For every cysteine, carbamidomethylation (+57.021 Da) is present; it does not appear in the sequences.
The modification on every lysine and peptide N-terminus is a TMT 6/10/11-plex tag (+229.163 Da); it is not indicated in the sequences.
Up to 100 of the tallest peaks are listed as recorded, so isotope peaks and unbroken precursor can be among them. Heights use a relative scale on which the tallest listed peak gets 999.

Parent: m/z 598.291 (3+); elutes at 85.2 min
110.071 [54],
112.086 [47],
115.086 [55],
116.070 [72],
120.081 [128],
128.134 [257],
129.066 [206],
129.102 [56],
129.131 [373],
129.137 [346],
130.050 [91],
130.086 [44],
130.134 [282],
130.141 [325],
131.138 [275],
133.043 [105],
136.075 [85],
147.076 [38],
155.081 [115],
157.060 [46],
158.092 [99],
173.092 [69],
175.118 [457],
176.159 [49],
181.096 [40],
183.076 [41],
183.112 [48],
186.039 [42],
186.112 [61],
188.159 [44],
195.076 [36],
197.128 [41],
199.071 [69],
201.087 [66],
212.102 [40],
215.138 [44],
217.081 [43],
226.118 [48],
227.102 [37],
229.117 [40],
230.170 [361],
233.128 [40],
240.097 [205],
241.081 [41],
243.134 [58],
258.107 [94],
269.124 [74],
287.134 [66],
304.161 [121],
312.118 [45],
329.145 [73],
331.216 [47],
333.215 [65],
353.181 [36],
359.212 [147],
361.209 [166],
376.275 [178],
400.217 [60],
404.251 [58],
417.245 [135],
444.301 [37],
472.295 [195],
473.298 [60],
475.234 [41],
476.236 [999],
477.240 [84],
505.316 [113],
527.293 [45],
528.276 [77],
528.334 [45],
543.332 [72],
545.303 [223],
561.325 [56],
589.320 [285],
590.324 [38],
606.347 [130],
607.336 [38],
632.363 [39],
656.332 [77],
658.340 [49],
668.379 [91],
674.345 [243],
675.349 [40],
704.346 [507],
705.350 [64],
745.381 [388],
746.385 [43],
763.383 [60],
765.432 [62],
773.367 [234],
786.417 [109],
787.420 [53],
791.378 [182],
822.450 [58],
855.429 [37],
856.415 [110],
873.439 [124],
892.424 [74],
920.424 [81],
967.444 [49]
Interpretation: MDLN(+0.98)SEQAEQLER
Estimated confidence: 0.99
Modifications: deamidation on N4
Calculated monoisotopic mass: 1791.8512 Da
Intensity explained: 70%
Cleavages seen: 12 of 12
Source protein: Protein FAM98B (FAM98B, Q52LJ0)
Position in protein: 197-209
Measured neutral mass: 1791.851 Da
Residues the ladder does not order: none
Explained peaks: 175.118 y(1), 304.161 y(2), 417.245 y(3), 545.303 y(4), 674.345 y(5), 745.381 y(6), 873.439 y(7), 361.209 b(1), 476.236 b(2), 589.320 b(3), 704.346 b(4), 791.378 b(5), 920.424 b(6), 158.092 y(1)-17, 287.134 y(2)-17, 400.217 y(3)-17, 527.293 y(4)-18, 528.276 y(4)-17, 656.332 y(5)-18, 855.429 y(7)-18, 856.415 y(7)-17, 773.367 b(5)-18, 333.215 a(1), 561.325 a(3), 763.383 a(5), 892.424 a(6), 173.092 AE-28 internal, 183.076 AE-18 internal, 199.071 SE-18 internal, 201.087 AE internal, 215.138 LE-28 internal, 217.081 SE internal, 229.117 DL internal, 240.097 EQ-18 internal, 243.134 LE internal, 258.107 EQ internal, 329.145 EQA internal, 112.086 R-17 immonium, 230.170 whole tag, 128.134 tag reporter, 129.131 tag reporter, 129.137 tag reporter, 130.134 tag reporter, 130.141 tag reporter, 131.138 tag reporter, 477.240 b(2) iso1, 590.324 b(3) iso1, 675.349 y(5) iso1, 705.350 b(4) iso1, 746.385 y(6) iso1

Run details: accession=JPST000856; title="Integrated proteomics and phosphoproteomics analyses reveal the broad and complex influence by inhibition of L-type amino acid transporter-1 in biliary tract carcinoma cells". Taxonomy: Homo sapiens. The sample: strain: KKU-100; material: biliary tract cancer cells; extract: whole proteome. Protease for the digest: trypsin. Mass spectrometer used: Q Exactive.